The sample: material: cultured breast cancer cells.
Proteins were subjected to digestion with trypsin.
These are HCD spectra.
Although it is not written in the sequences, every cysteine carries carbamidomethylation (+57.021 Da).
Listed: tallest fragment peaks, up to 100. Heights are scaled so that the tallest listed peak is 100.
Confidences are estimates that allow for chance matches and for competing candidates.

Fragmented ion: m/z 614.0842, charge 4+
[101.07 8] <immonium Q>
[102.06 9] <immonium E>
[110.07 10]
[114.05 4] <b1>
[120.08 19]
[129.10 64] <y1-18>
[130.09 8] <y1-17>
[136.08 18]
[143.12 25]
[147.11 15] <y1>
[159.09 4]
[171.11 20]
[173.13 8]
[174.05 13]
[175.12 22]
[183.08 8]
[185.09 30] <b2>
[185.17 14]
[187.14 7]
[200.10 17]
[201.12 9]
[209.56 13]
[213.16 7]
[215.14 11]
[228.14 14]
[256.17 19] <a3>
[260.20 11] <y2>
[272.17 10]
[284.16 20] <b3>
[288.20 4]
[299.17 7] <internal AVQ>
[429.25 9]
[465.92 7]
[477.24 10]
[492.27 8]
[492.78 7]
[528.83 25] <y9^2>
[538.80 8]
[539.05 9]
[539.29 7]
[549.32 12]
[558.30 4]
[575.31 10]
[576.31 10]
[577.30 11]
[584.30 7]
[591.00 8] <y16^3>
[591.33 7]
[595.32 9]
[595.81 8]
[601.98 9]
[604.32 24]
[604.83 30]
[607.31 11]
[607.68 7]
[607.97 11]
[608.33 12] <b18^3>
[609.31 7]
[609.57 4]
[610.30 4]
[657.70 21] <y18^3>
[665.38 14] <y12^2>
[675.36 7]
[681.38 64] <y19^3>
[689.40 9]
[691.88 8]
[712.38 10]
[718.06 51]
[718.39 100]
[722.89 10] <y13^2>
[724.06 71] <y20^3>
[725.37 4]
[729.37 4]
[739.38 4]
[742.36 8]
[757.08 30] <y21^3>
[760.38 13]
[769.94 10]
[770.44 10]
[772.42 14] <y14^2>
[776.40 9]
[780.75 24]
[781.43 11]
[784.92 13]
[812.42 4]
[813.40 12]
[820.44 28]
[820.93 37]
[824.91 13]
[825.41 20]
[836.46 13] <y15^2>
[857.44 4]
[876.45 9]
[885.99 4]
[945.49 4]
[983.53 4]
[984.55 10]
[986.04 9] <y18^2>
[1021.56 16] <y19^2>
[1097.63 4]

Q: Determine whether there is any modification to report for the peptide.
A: Yes, as follows: acetylation on the N-terminus.

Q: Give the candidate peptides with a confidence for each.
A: [+42.0106]-AAVQAAEVKVDGSEPKLSKNELK
Est. probability: 99%
Runners-up: -